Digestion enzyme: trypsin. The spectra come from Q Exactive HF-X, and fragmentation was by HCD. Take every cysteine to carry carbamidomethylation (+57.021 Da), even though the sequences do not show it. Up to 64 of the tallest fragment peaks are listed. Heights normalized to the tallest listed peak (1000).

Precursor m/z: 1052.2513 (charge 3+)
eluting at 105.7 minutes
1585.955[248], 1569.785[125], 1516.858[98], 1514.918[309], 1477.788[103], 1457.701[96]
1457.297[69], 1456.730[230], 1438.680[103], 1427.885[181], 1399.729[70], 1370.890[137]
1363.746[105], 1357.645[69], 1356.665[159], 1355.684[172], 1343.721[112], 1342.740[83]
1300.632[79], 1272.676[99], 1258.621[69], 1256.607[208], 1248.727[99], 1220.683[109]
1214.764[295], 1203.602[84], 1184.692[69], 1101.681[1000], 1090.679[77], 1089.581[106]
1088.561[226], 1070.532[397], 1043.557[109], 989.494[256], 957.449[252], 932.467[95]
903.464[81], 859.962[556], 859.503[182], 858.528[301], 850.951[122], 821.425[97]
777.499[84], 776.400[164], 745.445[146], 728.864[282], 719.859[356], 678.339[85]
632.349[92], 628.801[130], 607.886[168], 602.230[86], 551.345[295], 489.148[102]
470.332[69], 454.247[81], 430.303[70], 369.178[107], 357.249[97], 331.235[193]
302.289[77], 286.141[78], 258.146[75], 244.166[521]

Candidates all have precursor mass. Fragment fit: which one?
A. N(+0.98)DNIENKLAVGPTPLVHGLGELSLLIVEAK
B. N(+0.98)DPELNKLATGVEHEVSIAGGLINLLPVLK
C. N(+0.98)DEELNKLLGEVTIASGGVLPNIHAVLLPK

The peptide is N(+0.98)DEELNKLLGEVTIASGGVLPNIHAVLLPK (C).

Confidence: 95%
Ion assignments:
y2 244.166
internal-GEV 286.141
y3 357.249
y4 470.332
b4 489.148
y10++ 551.345
b5 602.230
y11++ 607.886
b11++ 628.801
internal-PNIHAV 632.349
b12++ 678.339
b13-H2O++ 719.859
b13++ 728.864
b14-H2O++ 776.400
y7 777.499
b8 957.449
b9 1070.532
y10 1101.681
y11 1214.764
b11 1256.607
b12 1355.684
b27++ 1399.729
y14 1427.885
b13-H2O 1438.680
b13 1456.730
y15 1514.918
b14 1569.785
y16 1585.955